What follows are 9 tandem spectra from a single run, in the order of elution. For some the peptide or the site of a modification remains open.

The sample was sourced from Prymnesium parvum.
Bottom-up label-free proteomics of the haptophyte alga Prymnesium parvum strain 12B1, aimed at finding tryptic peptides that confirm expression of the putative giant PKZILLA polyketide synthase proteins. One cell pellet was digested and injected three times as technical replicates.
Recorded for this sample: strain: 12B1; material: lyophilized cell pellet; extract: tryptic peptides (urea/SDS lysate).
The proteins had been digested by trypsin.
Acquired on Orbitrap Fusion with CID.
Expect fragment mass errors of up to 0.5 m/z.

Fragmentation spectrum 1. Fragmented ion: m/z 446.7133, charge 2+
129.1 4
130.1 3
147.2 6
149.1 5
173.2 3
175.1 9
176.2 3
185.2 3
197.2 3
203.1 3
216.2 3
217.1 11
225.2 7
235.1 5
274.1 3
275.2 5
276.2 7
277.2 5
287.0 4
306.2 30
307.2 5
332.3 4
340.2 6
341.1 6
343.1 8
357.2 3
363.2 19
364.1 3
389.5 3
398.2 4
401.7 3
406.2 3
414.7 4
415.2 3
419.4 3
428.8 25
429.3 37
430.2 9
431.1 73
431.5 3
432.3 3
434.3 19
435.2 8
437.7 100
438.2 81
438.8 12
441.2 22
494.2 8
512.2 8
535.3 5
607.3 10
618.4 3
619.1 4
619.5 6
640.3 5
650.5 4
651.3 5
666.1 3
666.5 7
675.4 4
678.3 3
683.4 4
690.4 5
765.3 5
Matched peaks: none
Best candidate: none found
Neutral mass: 891.412 Da

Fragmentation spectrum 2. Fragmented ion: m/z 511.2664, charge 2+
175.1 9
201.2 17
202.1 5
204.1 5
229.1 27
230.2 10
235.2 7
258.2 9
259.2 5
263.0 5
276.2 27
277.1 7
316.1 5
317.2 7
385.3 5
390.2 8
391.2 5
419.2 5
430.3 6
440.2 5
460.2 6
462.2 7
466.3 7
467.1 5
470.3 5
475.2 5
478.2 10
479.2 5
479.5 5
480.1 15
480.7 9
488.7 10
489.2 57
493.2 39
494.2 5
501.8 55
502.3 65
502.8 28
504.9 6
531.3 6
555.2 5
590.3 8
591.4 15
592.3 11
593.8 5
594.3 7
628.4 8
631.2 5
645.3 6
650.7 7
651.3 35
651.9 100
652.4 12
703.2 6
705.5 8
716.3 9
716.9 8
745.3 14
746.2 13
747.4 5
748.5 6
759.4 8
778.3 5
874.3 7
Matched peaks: none
Best candidate: no confident match
Neutral mass: 1020.518 Da

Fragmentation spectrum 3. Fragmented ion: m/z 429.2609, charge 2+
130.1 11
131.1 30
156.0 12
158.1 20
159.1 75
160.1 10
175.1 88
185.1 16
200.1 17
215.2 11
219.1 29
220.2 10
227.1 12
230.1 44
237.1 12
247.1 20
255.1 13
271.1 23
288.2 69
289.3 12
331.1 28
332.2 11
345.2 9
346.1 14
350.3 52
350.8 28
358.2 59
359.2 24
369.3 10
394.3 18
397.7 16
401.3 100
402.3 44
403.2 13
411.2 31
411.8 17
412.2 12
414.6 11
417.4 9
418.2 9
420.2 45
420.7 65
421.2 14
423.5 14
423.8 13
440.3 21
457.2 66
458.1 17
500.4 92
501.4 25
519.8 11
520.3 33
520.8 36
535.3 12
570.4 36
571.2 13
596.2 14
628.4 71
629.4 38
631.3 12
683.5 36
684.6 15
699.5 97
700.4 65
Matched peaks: y1 at 175.1 | y2 at 288.2 | y3 at 401.3 | y4 at 500.4 | y5 at 628.4 | y6 at 699.5 | y6 2+ at 350.3 | b2 at 159.1 | b3 at 230.1 | b4 at 358.2 | b5 at 457.2 | b6 at 570.4 | b7 at 683.5 | y1-NH3 at 158.1 | b5-NH3 at 440.3 | a2 at 131.1 | precursor-H2O 2+ at 420.2 | b5 iso1 at 458.1 | y4 iso1 at 501.4 | b6 iso1 at 571.2 | y5 iso1 at 629.4 | b7 iso1 at 684.6
Best candidate: SAAQVILR 90%
Modified residues: none
Molecular formula: C37H68N12O11
Calculated mass: 856.5131 Da
Mass error: -6.8 ppm
Matched intensity: 58%
Neutral mass: 856.507 Da
Order not shown by the fragments: S1-A2

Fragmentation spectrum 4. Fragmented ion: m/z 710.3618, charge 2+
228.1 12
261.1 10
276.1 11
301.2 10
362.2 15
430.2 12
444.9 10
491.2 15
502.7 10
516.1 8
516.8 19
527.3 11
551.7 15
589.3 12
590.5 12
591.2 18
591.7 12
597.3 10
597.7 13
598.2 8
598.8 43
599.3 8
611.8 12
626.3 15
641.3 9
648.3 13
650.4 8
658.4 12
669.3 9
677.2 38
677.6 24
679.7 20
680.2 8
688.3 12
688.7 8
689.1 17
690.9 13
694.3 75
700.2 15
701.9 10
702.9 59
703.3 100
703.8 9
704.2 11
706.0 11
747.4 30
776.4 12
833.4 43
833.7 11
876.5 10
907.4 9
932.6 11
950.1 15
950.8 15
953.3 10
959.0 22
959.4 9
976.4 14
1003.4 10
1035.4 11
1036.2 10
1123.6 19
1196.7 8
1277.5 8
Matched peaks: none
Best candidate: unknown
Neutral mass: 1418.709 Da

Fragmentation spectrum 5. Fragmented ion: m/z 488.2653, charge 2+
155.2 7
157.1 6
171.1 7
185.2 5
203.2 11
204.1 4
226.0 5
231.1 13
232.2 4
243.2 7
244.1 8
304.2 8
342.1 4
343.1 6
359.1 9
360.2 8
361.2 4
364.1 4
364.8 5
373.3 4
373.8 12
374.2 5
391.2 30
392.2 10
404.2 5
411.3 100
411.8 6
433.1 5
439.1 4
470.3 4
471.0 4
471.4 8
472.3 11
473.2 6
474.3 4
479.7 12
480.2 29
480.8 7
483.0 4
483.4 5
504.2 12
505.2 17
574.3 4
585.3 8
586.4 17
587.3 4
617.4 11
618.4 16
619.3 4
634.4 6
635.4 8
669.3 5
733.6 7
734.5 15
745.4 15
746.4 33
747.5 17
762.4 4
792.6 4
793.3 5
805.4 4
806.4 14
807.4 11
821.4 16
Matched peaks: y2 at 304.2 | y3 at 391.2 | y4 at 504.2 | y5 at 617.4 | y6 at 745.4 | b2 at 231.1 | b3 at 359.1 | b4 at 472.3 | b5 at 585.3 | y1-H2O at 157.1 | y3-NH3 at 374.2 | b3-NH3 at 342.1 | a2 at 203.2 | y3 iso1 at 392.2
Best candidate: VMQLLSER 90%
Modified residues: none
Molecular formula: C41H74N12O13S
Calculated mass: 974.5219 Da
Mass error: -6.0 ppm
Matched intensity: 23%
Neutral mass: 974.516 Da
Order not shown by the fragments: V1-M2, E7-R8

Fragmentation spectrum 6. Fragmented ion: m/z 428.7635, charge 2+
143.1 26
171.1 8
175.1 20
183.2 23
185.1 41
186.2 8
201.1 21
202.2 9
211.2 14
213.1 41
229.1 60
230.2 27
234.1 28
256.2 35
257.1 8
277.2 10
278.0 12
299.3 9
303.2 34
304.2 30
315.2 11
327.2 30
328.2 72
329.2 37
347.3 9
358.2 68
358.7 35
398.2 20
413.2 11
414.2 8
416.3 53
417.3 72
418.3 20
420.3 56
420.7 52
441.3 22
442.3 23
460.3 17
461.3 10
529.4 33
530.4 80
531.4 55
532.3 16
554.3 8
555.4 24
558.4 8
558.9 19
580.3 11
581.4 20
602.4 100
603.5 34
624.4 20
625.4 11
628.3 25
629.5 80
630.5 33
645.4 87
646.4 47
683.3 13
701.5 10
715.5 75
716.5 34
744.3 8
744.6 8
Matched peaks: y1 at 175.1 | y2 at 303.2 | y3 at 416.3 | y4 at 529.4 | y5 at 628.3 | b2 at 229.1 | b3 at 328.2 | b4 at 441.3 | b5 at 554.3 | y3-H2O at 398.2 | b2-H2O at 211.2 | a2 at 201.1
Best candidate: LDVLLQR 70%
Neutral mass: 855.512 Da

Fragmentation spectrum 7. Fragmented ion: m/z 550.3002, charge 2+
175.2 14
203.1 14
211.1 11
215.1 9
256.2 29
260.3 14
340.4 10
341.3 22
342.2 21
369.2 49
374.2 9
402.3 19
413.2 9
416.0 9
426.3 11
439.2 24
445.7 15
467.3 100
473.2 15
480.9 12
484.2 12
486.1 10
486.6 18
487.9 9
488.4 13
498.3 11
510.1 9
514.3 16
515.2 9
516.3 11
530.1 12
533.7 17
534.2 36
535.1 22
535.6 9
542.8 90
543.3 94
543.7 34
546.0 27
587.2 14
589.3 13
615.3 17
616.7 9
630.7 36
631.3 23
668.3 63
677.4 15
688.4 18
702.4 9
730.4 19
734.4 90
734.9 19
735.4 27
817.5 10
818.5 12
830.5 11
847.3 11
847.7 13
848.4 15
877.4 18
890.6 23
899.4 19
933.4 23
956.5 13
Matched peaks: none
Best candidate: unidentified
Neutral mass: 1098.586 Da

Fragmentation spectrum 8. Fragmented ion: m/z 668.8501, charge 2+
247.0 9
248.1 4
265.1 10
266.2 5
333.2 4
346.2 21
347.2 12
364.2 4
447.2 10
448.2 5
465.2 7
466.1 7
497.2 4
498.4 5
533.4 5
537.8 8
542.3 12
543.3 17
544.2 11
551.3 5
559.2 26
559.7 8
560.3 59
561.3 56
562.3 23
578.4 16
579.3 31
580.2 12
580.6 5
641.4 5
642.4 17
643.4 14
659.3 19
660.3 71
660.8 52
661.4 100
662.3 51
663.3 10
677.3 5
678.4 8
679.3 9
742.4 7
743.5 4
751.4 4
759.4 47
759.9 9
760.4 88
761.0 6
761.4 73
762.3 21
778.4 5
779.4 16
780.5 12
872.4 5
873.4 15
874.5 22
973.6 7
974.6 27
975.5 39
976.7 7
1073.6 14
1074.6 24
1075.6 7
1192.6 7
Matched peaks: none
Best candidate: no peptide assigned
Neutral mass: 1335.686 Da

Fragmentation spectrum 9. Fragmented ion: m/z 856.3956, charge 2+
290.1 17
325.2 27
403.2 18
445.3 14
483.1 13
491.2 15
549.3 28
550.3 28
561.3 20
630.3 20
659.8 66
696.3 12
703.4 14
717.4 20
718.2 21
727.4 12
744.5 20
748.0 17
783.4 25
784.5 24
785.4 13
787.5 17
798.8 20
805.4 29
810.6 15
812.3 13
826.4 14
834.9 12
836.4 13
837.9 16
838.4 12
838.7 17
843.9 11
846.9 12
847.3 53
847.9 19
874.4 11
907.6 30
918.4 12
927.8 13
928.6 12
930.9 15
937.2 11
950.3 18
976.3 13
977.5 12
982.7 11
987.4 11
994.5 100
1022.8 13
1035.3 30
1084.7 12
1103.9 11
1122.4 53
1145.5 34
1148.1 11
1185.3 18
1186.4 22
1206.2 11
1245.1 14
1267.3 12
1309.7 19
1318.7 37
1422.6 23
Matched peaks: none
Best candidate: unknown
Neutral mass: 1710.777 Da